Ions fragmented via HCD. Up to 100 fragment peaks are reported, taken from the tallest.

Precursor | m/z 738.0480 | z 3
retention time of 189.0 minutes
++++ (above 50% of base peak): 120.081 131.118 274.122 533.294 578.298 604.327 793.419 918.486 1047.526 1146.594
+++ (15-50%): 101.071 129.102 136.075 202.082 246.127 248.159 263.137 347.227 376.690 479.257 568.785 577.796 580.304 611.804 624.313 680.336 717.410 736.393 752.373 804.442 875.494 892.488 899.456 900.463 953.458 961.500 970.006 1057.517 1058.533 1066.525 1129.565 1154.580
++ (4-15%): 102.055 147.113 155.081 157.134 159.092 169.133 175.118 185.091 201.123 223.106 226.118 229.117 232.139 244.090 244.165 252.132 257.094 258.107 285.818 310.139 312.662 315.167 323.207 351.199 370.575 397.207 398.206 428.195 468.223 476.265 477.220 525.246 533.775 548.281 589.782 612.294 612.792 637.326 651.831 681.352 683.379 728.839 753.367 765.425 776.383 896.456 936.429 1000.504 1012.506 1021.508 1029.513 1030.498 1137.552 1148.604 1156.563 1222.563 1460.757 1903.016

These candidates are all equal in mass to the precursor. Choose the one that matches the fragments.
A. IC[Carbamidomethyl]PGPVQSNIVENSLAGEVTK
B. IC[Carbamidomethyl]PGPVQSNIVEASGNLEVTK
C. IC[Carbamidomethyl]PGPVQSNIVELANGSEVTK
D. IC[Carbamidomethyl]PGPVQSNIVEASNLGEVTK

A, IC[Carbamidomethyl]PGPVQSNIVENSLAGEVTK.

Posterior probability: 99%
Marked peaks:
mz,ion
147.113,y1
248.159,y2
347.227,y3
476.265,y4
533.294,y5
604.327,y6
717.410,y7
804.442,y8
918.486,y9
1047.526,y10
1146.594,y11
1460.757,y14
970.006,y19(2+)
274.122,b2
428.195,b4
525.246,b5
624.313,b6
752.373,b7
1066.525,b10
129.102,y1-18
1029.513,y10-18
1030.498,y10-17
1129.565,y11-17
961.500,y19-17(2+)
936.429,b9-17
246.127,a2
155.081,internal-PG
201.123,internal-SL
202.082,internal-SN
229.117,internal-VE
244.090,internal-EN
252.132,internal-PGP
258.107,internal-AGE
315.167,internal-VQS
351.199,internal-PGPV
479.257,internal-PGPVQ
101.071,Q immonium
102.055,E immonium
Likely co-fragmented peptide: GDFPGTYVEYIGR (2+), giving y1 175.118, y2 232.139, y5 637.326, y6 736.393, y7 899.456, y8 1000.504, y10 1154.580